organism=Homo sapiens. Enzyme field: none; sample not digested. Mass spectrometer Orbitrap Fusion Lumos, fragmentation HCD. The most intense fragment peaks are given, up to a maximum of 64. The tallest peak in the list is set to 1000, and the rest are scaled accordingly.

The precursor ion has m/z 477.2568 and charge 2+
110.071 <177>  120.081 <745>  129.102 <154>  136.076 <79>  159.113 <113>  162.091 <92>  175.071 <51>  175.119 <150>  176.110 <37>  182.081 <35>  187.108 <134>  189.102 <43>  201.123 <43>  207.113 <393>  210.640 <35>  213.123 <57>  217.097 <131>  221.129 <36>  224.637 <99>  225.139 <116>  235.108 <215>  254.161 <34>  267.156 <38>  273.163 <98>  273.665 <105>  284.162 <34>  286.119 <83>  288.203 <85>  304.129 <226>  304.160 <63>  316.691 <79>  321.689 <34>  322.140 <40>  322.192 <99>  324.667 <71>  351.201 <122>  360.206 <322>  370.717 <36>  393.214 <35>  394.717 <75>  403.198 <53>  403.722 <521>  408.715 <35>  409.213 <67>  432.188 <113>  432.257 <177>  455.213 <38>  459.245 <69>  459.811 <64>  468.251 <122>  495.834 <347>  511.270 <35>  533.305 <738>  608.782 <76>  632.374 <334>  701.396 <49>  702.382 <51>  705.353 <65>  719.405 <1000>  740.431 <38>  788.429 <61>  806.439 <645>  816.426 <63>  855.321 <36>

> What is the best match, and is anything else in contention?
* FSSVTKER: 99%

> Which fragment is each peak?
F immonium	120.081
int. SV-CO	159.113
int. SS	175.071
y1	175.119
int. SV	187.108
int. VT	201.123
a2	207.113
b2-H2O	217.097
b2	235.108
y4++	267.156
b3-H2O	304.129
y2	304.160
y5++	316.691
b3	322.140
y6-H2O++	351.201
y6++	360.206
y7-H2O++	394.717
b4-H2O	403.198
y7++	403.722
y3	432.257
parent-H2O++	468.251
y4	533.305
y5	632.374
y6-H2O	701.396
y6-NH3	702.382
y6	719.405
y7-H2O	788.429
y7	806.439

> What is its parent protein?
Usherin (USH2A, O75445), residues 5187 to 5194.

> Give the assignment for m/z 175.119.
The signal at m/z 175.119 is annotated y1: the last residue (R), charge 1+.